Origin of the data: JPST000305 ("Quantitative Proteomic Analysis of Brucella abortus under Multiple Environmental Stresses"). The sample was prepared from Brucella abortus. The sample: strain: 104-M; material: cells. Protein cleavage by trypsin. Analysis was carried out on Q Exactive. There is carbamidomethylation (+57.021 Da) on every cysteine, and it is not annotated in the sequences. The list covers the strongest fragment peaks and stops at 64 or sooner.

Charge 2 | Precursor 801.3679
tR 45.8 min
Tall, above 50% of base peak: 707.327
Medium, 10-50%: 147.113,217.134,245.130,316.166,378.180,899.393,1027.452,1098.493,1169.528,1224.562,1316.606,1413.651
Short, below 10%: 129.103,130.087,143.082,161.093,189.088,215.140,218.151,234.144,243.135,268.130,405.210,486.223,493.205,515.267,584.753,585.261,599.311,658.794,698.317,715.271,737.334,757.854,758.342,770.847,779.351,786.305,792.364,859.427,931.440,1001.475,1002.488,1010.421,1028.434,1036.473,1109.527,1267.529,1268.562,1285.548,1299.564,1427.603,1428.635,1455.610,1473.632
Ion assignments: 147.113 y1 +K, 218.151 y2 +A, 378.180 y3 +C, 493.205 y4 +D, 715.271 y6 +AE(na), 786.305 y7 +A, 899.393 y8 +I, 1027.452 y9 +Q, 1098.493 y10 +A, 1169.528 y11 +A, 585.261 y11++, 1316.606 y12 +F, 658.794 y12++, 1413.651 y13 +P, 707.327 y13++, 757.854 y14++ +T, 189.088 b2 +ST, 1109.527 b11, 1224.562 b12 +D, 1455.610 b14 +CA, 129.103 y1-H2O, 130.087 y1-NH3, 1010.421 y9-NH3, 1299.564 y12-NH3, 698.317 y13-H2O++, 268.130 b3-H2O, 161.093 a2, 792.364 prec-H2O++, 143.082 internal AA, 217.134 internal PF-CO, 245.130 internal PF, 316.166 internal PFA, 515.267 internal PFAAQ
Likeliest peptide: STPFAAQIAAEDCAK and a sodium ion in place of a proton (+21.982 Da), position not fixed by the fragments
Match probability: 0.90
Protein: Small ribosomal subunit protein uS11 (rpsK, Q57CT1)